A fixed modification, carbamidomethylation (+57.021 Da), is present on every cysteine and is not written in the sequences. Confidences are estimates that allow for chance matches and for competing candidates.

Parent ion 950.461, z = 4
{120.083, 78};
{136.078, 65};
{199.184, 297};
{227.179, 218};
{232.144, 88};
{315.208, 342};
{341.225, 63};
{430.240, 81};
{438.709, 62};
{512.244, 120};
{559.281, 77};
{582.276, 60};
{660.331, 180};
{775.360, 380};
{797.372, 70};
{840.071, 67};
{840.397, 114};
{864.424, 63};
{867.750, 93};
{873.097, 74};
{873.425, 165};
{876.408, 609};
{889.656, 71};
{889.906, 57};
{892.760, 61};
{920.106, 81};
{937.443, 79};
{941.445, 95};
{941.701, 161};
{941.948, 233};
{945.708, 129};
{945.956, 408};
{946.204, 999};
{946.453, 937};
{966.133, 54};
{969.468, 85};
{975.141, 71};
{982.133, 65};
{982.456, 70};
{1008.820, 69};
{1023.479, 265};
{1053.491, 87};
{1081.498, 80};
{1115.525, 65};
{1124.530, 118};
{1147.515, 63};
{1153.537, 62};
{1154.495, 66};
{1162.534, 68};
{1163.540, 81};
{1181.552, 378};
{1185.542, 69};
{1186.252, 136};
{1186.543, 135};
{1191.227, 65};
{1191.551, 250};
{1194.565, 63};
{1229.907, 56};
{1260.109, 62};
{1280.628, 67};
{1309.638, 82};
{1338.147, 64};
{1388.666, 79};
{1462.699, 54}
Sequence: Q(+0.98)MSATAKGRVRLLNNWDVCADMVGTFTDTEDPAK, 40% or QMSATAKGRVRLLNNWDVCADMVGTFTDTEDPAK as its M+1 isotope, 15% or QMSATAKGRVRLLN(+0.98)NWDVCADMVGTFTDTEDPAK, 15% or QMSATAKGRVRLLNN(+0.98)WDVCADMVGTFTDTEDPAK, 15%
Measured neutral mass: 3797.815 Da
Ions assigned (first sequence): 315.21 [y3+] | 430.24 [y4+] | 559.28 [y5+] | 660.33 [y6+] | 775.36 [y7+] | 876.41 [y8+] | 438.71 [y8++] | 1023.48 [y9+] | 512.24 [y9++] | 1124.53 [y10+] | 1181.55 [y11+] | 1280.63 [y12+] | 1260.11 [b22++] | 1309.64 [b23++] | 873.43 [b23+++] | 1338.15 [b24++] | 1388.67 [b25++] | 975.14 [b26+++] | 1008.82 [b27+++] | 1194.57 [b32+++] | 1163.54 [y11-H2O+] | 582.28 [y11-H2O++] | 945.96 [parent-H2O++++] | 946.20 [parent-NH3++++] | 199.18 [int LL-CO] | 227.18 [int LL] | 341.23 [int LLN] | 120.08 [F immonium] | 946.45 [parent-NH3++++ isotope]

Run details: Biological source: Homo sapiens. Tandem mass spectra were obtained by HCD.